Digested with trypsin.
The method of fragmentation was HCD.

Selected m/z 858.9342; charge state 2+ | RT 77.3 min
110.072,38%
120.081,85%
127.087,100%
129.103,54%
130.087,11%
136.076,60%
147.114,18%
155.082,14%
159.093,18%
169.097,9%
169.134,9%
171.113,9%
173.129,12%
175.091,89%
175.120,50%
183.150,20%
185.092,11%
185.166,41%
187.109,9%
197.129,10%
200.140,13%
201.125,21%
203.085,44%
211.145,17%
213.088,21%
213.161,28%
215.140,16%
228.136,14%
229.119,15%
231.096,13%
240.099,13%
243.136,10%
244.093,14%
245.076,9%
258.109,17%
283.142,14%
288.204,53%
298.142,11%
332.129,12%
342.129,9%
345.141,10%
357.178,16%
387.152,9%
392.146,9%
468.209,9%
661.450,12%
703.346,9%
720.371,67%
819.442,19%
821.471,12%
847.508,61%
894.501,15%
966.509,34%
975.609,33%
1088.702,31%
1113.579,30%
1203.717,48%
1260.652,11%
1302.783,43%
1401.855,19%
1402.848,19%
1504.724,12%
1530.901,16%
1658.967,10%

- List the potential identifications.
  IVEDFFFVPGYDIR
Conf.: 99%

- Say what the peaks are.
  120.081 = imm. F, 136.076 = imm. Y, 175.120 = y1, 185.166 = a2, 213.161 = b2, 288.204 = y2, 392.146 = int. EDF, 703.346 = y6-NH3, 720.371 = y6, 819.442 = y7, 966.509 = y8, 1113.579 = y9, 1260.652 = y10, 1504.724 = y12
Probable co-eluting peptide: AMETENLEQEVVDLKGELFLLR (3+), giving 203.085 = b2, 332.129 = b3, 847.508 = y7, 975.609 = y8, 1203.717 = y10, 1302.783 = y11, 1401.855 = y12, 1530.901 = y13, 1658.967 = y14